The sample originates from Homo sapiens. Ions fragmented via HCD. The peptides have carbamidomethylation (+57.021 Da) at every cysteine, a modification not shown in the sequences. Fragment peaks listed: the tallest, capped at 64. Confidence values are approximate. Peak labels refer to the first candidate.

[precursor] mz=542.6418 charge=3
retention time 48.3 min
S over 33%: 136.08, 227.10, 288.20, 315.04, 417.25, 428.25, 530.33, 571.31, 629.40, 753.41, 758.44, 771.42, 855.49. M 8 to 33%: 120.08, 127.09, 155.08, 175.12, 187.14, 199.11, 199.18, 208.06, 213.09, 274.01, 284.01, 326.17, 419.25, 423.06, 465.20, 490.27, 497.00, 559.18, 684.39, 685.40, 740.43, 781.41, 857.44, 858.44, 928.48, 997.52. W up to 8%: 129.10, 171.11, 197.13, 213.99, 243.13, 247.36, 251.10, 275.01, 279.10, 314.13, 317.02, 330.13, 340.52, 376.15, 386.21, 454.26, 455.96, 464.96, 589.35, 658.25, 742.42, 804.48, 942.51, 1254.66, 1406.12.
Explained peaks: y1 at 175.12, PE-CO internal at 199.11, PE internal at 227.10, LE internal at 243.13, y2 at 288.20, SPE internal at 314.13, b7^2 at 386.21, y3 at 417.25, y7-H2O^2 at 419.25, y7^2 at 428.25, y4 at 530.33, b5 at 571.31, y5 at 629.40, b6 at 684.39, y6-H2O at 740.43, b7-H2O at 753.41, y6 at 758.44, b7 at 771.42, y7 at 855.49, y8 at 942.51, b9 at 997.52
What it could be: {"KLEEALSPEVLELR": "99%"}
Formula: C72H124N18O24
Monoisotopic mass: 1624.9036 Da
Error: -0.0 ppm
Precursor neutral mass: 1624.904 Da